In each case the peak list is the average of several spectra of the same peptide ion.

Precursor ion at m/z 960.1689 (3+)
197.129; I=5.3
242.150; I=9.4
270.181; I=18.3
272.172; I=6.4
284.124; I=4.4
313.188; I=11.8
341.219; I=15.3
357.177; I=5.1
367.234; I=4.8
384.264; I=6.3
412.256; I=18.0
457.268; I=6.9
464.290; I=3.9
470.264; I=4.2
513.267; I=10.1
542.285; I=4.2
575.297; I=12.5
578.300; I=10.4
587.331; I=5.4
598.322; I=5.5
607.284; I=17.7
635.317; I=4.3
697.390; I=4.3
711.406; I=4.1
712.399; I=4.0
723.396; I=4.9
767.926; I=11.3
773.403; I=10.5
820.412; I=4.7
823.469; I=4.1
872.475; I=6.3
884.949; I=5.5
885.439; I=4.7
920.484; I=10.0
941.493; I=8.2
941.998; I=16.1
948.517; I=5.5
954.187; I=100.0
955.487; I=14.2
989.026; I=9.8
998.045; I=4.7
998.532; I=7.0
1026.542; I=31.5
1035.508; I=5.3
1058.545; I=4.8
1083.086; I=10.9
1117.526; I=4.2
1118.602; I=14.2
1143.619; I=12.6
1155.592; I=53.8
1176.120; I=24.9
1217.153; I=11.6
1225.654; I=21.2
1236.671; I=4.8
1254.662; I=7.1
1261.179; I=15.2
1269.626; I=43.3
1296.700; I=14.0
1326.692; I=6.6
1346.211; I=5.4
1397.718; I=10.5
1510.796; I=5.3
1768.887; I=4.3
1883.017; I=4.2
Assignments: 587.331 y(6), 773.403 y(7), 872.475 y(8), 1058.545 y(10), 1155.592 y(11), 578.300 y(11)++, 1254.662 y(12), 989.026 y(19)++, 242.150 int. GAL, 270.181 int. GVL, 284.124 int. PGE, 367.234 int. PGVL, 464.290 int. PPGVL
Likeliest peptide: ISAEGALPYPPGVLC[+57.0215]VVPGEVWGGAVQR (probable)
Chemical formula: C131H204N34O37S
Matched intensity: 20%

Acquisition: organism=Escherichia coli. Fragmented by HCD.